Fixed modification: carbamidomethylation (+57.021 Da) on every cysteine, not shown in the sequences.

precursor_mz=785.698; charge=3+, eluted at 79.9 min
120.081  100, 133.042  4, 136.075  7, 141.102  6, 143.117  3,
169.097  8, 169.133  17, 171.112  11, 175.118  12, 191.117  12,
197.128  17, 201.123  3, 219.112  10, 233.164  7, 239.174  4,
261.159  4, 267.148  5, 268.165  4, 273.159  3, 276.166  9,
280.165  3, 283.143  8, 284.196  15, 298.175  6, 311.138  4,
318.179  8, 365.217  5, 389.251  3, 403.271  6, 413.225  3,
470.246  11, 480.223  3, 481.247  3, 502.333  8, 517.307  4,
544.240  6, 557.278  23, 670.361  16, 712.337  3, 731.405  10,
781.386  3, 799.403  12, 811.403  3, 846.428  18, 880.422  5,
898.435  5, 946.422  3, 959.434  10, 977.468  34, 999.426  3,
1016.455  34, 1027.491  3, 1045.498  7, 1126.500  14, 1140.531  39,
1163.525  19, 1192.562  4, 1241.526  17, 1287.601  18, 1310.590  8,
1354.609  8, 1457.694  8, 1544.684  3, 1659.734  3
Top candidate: VPAPVTMDSFFFGCELSGHTR, probability 99%
Modified residues: only the fixed ones
Intensity explained: 56%
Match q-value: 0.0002
Organism: Mus musculus
Precursor neutral mass: 2354.072 Da
Matched peaks:
120.081  100 = F immonium, 133.042  4 = C(cam) immonium, 136.075  7 = ?, 141.102  6 = int(PA-CO), 143.117  3 = ?,
169.097  8 = int(PA), 169.133  17 = a2, 171.112  11 = ?, 175.118  12 = y1, 191.117  12 = ?,
197.128  17 = b2, 201.123  3 = int(VT), 219.112  10 = ?, 233.164  7 = ?, 239.174  4 = ?,
261.159  4 = ?, 267.148  5 = ?, 268.165  4 = b3, 273.159  3 = ?, 276.166  9 = y2,
280.165  3 = int(PVT-H2O), 283.143  8 = ?, 284.196  15 = ?, 298.175  6 = int(PVT), 311.138  4 = ?,
318.179  8 = ?, 365.217  5 = b4, 389.251  3 = ?, 403.271  6 = ?, 413.225  3 = y3,
470.246  11 = y4, 480.223  3 = y8++, 481.247  3 = ?, 502.333  8 = ?, 517.307  4 = ?,
544.240  6 = int(PVTMD), 557.278  23 = y5, 670.361  16 = y6, 712.337  3 = ?, 731.405  10 = ?,
781.386  3 = y7-H2O, 799.403  12 = y7, 811.403  3 = b8, 846.428  18 = ?, 880.422  5 = b9-H2O,
898.435  5 = b9, 946.422  3 = ?, 959.434  10 = y8, 977.468  34 = ?, 999.426  3 = y9-NH3,
1016.455  34 = y9, 1027.491  3 = b10-H2O, 1045.498  7 = b10, 1126.500  14 = ?, 1140.531  39 = ?,
1163.525  19 = y10, 1192.562  4 = b11, 1241.526  17 = ?, 1287.601  18 = ?, 1310.590  8 = y11,
1354.609  8 = ?, 1457.694  8 = ?, 1544.684  3 = y13, 1659.734  3 = ?

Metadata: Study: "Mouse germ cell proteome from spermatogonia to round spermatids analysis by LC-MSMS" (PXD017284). The origin of the sample is Mus musculus. Experimental condition: material: male germ cells; fraction: fraction 4. Enzyme: trypsin. Mass spectrometer: Q Exactive HF. Fragmentation method: HCD.